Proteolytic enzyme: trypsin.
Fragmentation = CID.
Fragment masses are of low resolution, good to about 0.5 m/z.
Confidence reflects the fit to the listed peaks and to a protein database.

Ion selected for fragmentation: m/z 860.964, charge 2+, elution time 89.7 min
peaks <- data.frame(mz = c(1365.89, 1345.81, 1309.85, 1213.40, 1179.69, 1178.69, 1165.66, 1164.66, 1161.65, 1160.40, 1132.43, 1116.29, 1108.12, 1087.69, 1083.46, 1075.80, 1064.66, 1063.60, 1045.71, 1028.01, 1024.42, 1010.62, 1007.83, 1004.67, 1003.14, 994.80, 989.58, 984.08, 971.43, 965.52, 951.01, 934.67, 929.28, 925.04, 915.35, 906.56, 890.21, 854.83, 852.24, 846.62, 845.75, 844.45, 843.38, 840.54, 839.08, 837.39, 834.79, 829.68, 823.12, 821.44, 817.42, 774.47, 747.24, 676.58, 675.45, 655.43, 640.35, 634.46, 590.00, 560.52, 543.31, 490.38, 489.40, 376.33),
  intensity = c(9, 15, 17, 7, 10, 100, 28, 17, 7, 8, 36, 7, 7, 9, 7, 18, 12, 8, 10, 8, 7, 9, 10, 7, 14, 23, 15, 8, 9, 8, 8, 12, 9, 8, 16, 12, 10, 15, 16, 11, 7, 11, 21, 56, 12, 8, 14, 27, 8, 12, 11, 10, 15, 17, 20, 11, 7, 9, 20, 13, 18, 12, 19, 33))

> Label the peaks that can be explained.
376.33 [y1], 543.31 [b5], 590.00 [y9^2+], 634.46 [y4], 640.35 [b6], 655.43 [y10^2+], 837.39 [y6-NH3], 852.24 [prec-H2O^2+], 906.56 [b9-H2O], 1063.60 [y8-H2O], 1064.66 [y8-NH3], 1087.69 [b10], 1178.69 [y9], 1179.69 [y9 13C], 1309.85 [y10], 1345.81 [b13]

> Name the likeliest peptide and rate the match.
GQILMPNIGYGSNK(+229.16)
Assignment confidence: confident, 98%

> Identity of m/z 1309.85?
The peak at m/z 1309.85 comes from y10, that is, the last 10 residues (MPNIGYGSNK), charge 1+.

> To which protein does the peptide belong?
Large ribosomal subunit protein eL32 (Rpl32, P62911), residues 51 to 64.